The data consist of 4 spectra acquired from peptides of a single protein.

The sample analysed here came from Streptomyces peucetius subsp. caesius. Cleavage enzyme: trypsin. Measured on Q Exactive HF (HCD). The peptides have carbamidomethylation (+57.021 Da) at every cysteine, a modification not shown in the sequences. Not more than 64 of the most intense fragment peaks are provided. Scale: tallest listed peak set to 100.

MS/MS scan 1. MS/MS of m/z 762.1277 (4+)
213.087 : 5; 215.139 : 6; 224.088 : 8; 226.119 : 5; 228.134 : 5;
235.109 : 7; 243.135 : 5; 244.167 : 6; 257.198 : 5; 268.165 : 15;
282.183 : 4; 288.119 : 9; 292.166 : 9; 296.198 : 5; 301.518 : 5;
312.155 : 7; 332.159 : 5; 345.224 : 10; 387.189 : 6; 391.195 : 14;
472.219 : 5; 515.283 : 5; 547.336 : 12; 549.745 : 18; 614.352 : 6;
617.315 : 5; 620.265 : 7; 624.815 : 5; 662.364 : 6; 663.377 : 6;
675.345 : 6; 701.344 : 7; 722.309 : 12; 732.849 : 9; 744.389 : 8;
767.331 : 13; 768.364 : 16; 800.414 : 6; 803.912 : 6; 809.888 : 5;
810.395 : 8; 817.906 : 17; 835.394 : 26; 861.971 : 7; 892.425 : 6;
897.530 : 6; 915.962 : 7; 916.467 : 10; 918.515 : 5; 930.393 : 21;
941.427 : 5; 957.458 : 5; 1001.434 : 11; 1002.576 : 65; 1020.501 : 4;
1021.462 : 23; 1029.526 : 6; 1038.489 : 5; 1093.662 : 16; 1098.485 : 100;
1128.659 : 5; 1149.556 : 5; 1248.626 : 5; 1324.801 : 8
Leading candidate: RDAESYLGEKVTDAVITVPAYFNDSER
How sure: 0.99
Alternative assignments: none close
Peak annotations: 391.195 y3, 620.265 y5, 767.331 y6, 930.393 y7, 1001.434 y8, 1098.485 y9, 549.745 y9++, 472.219 b4, 722.309 b6, 835.394 b7, 892.425 b8, 1021.462 b9, 1149.556 b10, 1248.626 b11, 624.815 b11++, 675.345 b12++, 732.849 b13++, 768.364 b14++, 817.906 b15++, 915.962 b17-H2O++, 916.467 b17-NH3++, 215.139 internal IT, 235.109 internal AY, 268.165 internal VPA, 288.119 internal AES, 332.159 internal PAY, 387.189 internal VTDA

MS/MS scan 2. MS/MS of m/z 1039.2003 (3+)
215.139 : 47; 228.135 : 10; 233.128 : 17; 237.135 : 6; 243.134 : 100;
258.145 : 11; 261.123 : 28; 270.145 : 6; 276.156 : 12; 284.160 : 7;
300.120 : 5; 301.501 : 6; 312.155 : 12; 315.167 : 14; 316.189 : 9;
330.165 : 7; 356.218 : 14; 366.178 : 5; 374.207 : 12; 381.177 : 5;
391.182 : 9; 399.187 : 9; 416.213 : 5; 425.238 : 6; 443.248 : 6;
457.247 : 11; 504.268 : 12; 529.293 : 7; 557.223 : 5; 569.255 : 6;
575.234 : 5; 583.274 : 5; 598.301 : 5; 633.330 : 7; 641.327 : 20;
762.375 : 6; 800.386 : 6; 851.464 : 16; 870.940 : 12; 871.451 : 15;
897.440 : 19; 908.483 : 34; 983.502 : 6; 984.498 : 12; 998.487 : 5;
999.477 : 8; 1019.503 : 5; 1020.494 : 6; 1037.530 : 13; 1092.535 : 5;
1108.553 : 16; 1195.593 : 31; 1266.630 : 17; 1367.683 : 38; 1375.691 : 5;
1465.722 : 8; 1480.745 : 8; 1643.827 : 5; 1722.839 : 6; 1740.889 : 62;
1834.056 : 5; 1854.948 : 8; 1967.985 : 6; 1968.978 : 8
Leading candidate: IELSSSTETSINLPYITASAEGPLHLDEK
How sure: 0.99
Alternative assignments: none close
Peak annotations: 276.156 y2, 391.182 y3, 504.268 y4, 641.327 y5, 851.464 y7, 908.483 y8, 1037.530 y9, 1108.553 y10, 1195.593 y11, 598.301 y11++, 1266.630 y12, 1367.683 y13, 1480.745 y14, 1643.827 y15, 1740.889 y16, 870.940 y16++, 1967.985 y18, 984.498 y18++, 243.134 b2, 356.218 b3, 443.248 b4, 1375.691 b13, 258.145 y2-H2O, 312.155 y5-H2O++, 1019.503 y9-H2O, 1020.494 y9-NH3, 425.238 b4-H2O, 215.139 a2, 228.135 internal IN, 233.128 internal PY-CO, 261.123 internal PY, 315.167 internal SIN, 330.165 internal ELS, 366.178 internal HLD, 374.207 internal LPY, 416.213 internal TSIN, 1968.978 y18 13C

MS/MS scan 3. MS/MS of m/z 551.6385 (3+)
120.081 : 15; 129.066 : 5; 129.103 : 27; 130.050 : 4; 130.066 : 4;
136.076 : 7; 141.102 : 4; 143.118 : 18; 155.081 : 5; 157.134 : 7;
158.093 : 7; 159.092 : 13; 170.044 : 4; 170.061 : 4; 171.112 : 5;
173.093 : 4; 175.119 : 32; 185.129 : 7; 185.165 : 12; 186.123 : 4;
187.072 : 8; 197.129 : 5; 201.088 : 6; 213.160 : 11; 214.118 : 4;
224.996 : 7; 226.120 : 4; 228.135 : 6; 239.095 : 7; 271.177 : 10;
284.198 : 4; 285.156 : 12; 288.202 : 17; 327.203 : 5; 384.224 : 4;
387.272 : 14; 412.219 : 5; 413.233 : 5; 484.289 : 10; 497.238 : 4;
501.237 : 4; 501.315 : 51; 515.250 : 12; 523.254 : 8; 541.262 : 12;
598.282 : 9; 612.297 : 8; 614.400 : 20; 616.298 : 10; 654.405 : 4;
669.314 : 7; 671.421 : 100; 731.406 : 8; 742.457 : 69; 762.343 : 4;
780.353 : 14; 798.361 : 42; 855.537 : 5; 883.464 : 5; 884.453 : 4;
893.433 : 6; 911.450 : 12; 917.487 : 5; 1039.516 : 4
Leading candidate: (pyro)-QATKEAGEIAGLNVLR
How sure: 0.99
Alternative assignments: none close
Peak annotations: 175.119 y1, 288.202 y2, 387.272 y3, 501.315 y4, 614.400 y5, 671.421 y6, 742.457 y7, 855.537 y8, 412.219 b4, 541.262 b5, 612.297 b6, 669.314 b7, 798.361 b8, 911.450 b9, 1039.516 b11, 158.093 y1-NH3, 271.177 y2-NH3, 484.289 y4-NH3, 523.254 b5-H2O, 780.353 b8-H2O, 893.433 b9-H2O, 155.081 a2, 384.224 a4, 129.066 internal AG, 143.118 internal GL-CO, 157.134 internal IA-CO, 171.112 internal GL, 173.093 internal AT, 185.129 internal IA, 185.165 internal VL-CO, 186.123 internal NV-CO, 187.072 internal GE, 201.088 internal EA, 213.160 internal VL, 214.118 internal NV, 228.135 internal LN, 285.156 internal GLN, 327.203 internal LNV

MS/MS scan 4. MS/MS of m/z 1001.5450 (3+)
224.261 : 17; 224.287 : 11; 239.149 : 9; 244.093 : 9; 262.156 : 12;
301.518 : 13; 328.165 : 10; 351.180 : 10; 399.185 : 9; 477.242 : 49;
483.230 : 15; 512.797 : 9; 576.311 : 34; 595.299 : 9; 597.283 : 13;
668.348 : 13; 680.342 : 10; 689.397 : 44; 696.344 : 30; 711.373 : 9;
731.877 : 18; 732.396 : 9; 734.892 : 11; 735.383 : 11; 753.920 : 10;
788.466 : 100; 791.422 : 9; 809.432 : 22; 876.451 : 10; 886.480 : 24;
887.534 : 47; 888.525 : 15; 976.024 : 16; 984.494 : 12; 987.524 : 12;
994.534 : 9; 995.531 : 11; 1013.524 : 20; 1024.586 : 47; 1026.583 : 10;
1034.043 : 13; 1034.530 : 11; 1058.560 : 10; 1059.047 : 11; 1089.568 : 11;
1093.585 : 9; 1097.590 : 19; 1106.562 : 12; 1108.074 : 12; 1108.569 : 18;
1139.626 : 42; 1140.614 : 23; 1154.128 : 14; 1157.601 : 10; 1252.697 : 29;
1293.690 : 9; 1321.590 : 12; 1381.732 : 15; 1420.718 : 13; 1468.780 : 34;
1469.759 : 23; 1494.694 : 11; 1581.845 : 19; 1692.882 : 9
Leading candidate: TPFHNVIKDAGIQLSEIDHVVLVGGSTR
How sure: 0.99
Alternative assignments: none close
Peak annotations: 477.242 y5, 576.311 y6, 689.397 y7, 788.466 y8, 887.534 y9, 1024.586 y10, 512.797 y10++, 1139.626 y11, 1252.697 y12, 1381.732 y13, 1468.780 y14, 734.892 y14++, 1581.845 y15, 791.422 y15++, 976.024 y19++, 1097.590 y21++, 1154.128 y22++, 886.480 y25+++, 483.230 b4, 597.283 b5, 696.344 b6, 809.432 b7, 1293.690 b12, 711.373 b13++, 1058.560 b19++, 1108.074 b20++, 1157.601 b21++, 1692.882 y16-NH3, 328.165 b3-H2O, 1034.530 b9-H2O, 1106.562 b10-NH3, 668.348 a6, 995.531 precursor-H2O+++, 244.093 internal DAG, 595.299 internal PFHNV, 1108.569 b20++ 13C

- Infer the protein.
  Chaperone protein DnaK (dnaK, A0ABY6IB50).

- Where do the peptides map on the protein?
  RDAESYLGEKVTDAVITVPAYFNDSER (101-127), QATKEAGEIAGLNVLR (128-143), IELSSSTETSINLPYITASAEGPLHLDEK (241-269), TPFHNVIKDAGIQLSEIDHVVLVGGSTR (288-315).

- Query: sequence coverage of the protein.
  covered=100; length=613 residues; coverage=16%